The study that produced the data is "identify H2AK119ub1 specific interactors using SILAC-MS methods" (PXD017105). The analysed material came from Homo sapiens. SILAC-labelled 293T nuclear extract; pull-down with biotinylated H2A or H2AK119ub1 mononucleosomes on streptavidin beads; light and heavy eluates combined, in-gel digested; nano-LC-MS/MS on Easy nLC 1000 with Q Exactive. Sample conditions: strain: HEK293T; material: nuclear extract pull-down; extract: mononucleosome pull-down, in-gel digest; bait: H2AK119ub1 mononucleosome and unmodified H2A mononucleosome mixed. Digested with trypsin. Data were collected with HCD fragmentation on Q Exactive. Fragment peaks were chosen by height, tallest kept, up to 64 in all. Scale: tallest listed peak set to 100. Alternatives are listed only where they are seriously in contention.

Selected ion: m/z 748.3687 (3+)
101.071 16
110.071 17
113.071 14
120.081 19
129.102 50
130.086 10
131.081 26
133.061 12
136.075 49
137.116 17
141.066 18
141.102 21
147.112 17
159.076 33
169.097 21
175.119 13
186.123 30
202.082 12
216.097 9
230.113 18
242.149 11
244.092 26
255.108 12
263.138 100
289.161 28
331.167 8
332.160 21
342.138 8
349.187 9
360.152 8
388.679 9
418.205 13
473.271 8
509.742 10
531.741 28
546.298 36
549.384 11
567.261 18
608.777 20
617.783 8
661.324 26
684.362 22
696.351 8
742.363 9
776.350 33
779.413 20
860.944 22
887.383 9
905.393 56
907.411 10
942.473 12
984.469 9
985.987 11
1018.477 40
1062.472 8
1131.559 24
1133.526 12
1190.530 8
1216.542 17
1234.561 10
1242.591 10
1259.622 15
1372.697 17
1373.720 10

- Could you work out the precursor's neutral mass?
  It comes to 2242.084 Da, via (m/z − 1.00728) × 3.

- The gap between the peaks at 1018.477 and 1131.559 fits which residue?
  With a residue mass of 113.084, leucine or isoleucine (L/I) matches the gap of 113.082.

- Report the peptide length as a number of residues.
  It has 18 residues.

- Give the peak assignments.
  175.119 y1
289.161 y2
418.205 y3
546.298 y4
661.324 y5
331.167 y5 2+
776.350 y6
388.679 y6 2+
905.393 y7
1018.477 y8
509.742 y8 2+
1131.559 y9
1259.622 y10
1372.697 y11
779.413 y12 2+
860.944 y13 2+
942.473 y14 2+
985.987 y15 2+
159.076 b2
360.152 b4
984.469 b8
887.383 y7-H2O
1242.591 y10-NH3
141.066 b2-H2O
255.108 b3-H2O
342.138 b4-H2O
131.081 a2
742.363 p-H2O 3+
202.082 int. NS
216.097 int. TN
242.149 int. LQ
244.092 int. EN
349.187 int. YK[Carbamidomethyl]
101.071 Q immonium
136.075 Y immonium

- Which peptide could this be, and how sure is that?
  GTNSYYK[Carbamidomethyl]LQLLEDDKENR, 90%

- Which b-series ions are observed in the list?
  b2, b4 and b8.

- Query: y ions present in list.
  y1, y2, y3, y4, y5, y6, y7, y8, y9, y10, y11, y12, y13, y14 and y15.

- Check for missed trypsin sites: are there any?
  1 found, after K15.

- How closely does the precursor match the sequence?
  Calc. m/z 748.3695, error -1.0 ppm.